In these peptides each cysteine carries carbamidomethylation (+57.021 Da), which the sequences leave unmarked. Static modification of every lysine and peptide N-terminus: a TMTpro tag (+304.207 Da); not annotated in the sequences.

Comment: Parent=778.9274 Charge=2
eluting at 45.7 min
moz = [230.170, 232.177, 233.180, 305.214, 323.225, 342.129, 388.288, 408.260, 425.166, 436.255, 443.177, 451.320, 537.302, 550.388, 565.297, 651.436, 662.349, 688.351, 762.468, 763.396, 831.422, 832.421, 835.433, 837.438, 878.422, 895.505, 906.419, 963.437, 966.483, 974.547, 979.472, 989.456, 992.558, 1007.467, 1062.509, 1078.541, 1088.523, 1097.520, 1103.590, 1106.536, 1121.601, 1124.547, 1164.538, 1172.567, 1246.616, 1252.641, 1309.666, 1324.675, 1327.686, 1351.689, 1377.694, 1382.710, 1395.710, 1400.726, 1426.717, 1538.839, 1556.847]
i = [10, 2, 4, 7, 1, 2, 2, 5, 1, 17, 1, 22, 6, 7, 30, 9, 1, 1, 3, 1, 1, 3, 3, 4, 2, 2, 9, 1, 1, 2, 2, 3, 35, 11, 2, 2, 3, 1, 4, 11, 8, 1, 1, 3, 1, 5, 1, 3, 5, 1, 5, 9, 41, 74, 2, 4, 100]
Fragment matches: y1 (451.320), y2 (550.388), y3 (651.436), y5 (895.505), y6 (992.558), y7 (1121.601), b1 (436.255), b2 (565.297), b3 (662.349), b5 (906.419), b6 (1007.467), b7 (1106.536), y4-H2O (762.468), y6-H2O (974.547), y7-H2O (1103.590), b6-H2O (989.456), b7-H2O (1088.523), a1 (408.260), a2 (537.302), a5 (878.422), a6 (979.472), a7 (1078.541), precursor (1556.847), internal EPD (342.129), internal PDET (443.177), tag ion (305.214)
Candidate: MEPDETVK - 0.99
Elemental formula: C55[13C]14H115N11[15N]4O22S
Precursor mass error: -0.7 ppm
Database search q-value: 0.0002
Taxon: Rattus norvegicus
Precursor neutral mass: 1555.840 Da

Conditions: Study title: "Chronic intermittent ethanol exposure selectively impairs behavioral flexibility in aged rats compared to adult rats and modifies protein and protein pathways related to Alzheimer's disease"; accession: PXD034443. Material from Rattus norvegicus was analysed. Recorded for this sample: material: hippocampus; time: young adult (8 weeks old at start); tmt mix: ethanol gavage and water gavage rats; fraction: 16. The protein sample was treated with trypsin for digestion. Recorded on Q Exactive HF.